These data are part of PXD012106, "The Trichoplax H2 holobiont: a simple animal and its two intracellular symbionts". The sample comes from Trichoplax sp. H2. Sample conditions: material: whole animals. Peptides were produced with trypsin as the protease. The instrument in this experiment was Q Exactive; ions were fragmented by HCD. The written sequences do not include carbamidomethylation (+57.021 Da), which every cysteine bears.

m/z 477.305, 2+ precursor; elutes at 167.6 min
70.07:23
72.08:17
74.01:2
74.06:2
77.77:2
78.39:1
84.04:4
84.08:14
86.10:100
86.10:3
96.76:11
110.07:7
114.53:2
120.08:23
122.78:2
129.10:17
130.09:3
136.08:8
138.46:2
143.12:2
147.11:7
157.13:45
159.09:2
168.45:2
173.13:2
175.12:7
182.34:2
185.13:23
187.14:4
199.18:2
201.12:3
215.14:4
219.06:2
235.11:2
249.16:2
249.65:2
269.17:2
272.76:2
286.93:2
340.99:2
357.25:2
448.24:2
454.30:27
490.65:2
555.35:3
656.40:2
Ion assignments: 70.07 imm P | 74.06 imm T | 84.08 imm K-NH3 | 86.10 imm L/I | 129.10 y1-H2O+ | 130.09 y1-NH3+ | 147.11 y1+ | 157.13 a2+ | 185.13 b2+ | 187.14 int(LT-CO) | 215.14 int(LT) | 269.17 y5-H2O++ | 357.25 y3+ | 454.30 y4+ | 555.35 y5+ | 656.40 y6+
Candidates:
1. ALLTTPPLK	near certain, 99%
Modifications: none; Chemical formula: C45H80N10O12; Monoisotopic mass: 952.5957 Da; Explained intensity: 69%; Backbone bonds with an ion: 6 of 8; Protein: Eukaryotic translation initiation factor 5B (TRIADDRAFT_61546, B3SBA5)